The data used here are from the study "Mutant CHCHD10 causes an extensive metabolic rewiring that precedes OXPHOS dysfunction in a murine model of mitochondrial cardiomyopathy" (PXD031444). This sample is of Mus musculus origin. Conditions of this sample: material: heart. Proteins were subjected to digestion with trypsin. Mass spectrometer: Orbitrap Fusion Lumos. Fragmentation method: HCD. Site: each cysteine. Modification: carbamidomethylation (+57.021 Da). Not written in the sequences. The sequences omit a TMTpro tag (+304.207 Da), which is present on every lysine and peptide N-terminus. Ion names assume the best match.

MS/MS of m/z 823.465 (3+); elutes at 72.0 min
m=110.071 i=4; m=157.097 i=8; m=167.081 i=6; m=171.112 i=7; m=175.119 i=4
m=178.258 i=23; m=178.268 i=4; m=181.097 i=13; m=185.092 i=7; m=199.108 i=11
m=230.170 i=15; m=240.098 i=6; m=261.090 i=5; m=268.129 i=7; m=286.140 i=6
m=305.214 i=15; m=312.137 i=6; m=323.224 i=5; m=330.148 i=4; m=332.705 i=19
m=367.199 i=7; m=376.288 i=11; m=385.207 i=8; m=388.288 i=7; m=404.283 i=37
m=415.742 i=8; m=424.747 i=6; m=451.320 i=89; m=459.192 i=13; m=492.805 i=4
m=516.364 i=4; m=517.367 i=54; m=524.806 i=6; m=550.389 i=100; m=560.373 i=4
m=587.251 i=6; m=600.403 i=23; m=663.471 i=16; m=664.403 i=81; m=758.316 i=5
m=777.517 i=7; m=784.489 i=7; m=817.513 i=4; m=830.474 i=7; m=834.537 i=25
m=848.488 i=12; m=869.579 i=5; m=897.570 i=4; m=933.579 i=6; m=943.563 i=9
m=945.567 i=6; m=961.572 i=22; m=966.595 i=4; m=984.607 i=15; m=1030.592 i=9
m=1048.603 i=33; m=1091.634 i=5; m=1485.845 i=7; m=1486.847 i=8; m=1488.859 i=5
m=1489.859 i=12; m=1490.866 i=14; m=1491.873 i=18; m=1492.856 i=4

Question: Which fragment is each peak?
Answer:
157.097 PS-CO internal
167.081 PS-H2O internal
171.112 PT-CO internal
181.097 PT-H2O internal
185.092 PS internal
199.108 PT internal
261.090 ME internal
268.129 SPT-H2O internal
286.140 SPT internal
305.214 whole tag
312.137 PTM-H2O internal
330.148 PTM internal
376.288 a1
385.207 PSLS internal
404.283 b1
451.320 y1
459.192 PTME internal
517.367 b2
550.389 y2
587.251 PTMEQ internal
600.403 b3-CH4SO
663.471 y3
664.403 b3
777.517 y4
784.489 b5-CH4SO
817.513 y5-NH3
830.474 b5-H2O
834.537 y5
848.488 b5
897.570 b6-CH4SO
933.579 a6
943.563 b6-H2O
945.567 y6-NH3
961.572 b6
984.607 b7-CH4SO
1030.592 b7-H2O
1048.603 b7
1091.634 y7

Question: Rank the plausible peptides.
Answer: VLM[Oxidation]PSLSPTMEQGNIVK
Posterior probability: 99%
Runners-up: none

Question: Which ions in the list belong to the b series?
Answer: b1, b2, b3, b5, b6 and b7.

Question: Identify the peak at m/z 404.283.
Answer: That peak, m/z 404.283, is b1: the first residue (V), charge 1+.